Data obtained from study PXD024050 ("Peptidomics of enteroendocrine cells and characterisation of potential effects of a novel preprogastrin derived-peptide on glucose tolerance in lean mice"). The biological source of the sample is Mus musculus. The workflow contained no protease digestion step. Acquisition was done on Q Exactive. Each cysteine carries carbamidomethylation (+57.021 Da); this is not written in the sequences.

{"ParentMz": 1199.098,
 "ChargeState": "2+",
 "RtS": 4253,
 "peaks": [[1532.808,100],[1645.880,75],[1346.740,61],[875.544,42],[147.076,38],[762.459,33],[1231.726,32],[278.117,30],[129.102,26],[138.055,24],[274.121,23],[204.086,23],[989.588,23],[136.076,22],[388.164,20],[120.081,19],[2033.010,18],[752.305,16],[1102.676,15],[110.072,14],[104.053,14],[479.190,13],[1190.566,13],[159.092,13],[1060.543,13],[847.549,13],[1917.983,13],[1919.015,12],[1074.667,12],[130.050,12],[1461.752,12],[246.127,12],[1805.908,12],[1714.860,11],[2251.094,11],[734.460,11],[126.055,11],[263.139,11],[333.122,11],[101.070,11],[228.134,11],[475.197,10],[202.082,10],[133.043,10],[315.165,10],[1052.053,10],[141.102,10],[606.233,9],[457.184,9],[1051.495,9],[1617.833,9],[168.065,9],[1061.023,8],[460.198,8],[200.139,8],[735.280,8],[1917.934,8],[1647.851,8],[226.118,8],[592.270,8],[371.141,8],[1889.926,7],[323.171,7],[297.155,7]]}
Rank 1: APGPRGLIINLEDGEICLNSMQ (confidence 0.99)
Chemical formula: C101H169N29O34S2; Explained intensity: 69%; Bond coverage: 14 of 21; Precursor neutral mass: 2396.181 Da
Peak labels: b15 (1532.808); b16 (1645.880); b13 (1346.740); b9 (875.544); y1 (147.076); b8 (762.459); b12 (1231.726); y2 (278.117); internal IC (274.121); b10 (989.588); internal CLN (388.164); y6 (752.305); b11 (1102.676); immonium M (104.053); y4 (479.190); p-NH3^2 (1190.566); b20^2 (1060.543); a9 (847.549); b18 (1919.015); y1-NH3 (130.050); internal IC-CO (246.127); b17 (1805.908); b21 (2251.094); internal NSM (333.122); immonium Q (101.070); internal IN (228.134); internal CLNS (475.197); internal NS (202.082); immonium C(cam) (133.043); internal LNS (315.165); a2 (141.102); internal IN-CO (200.139); y6-NH3 (735.280); b3 (226.118); y5 (592.270); b4 (323.171); internal LNS-H2O (297.155)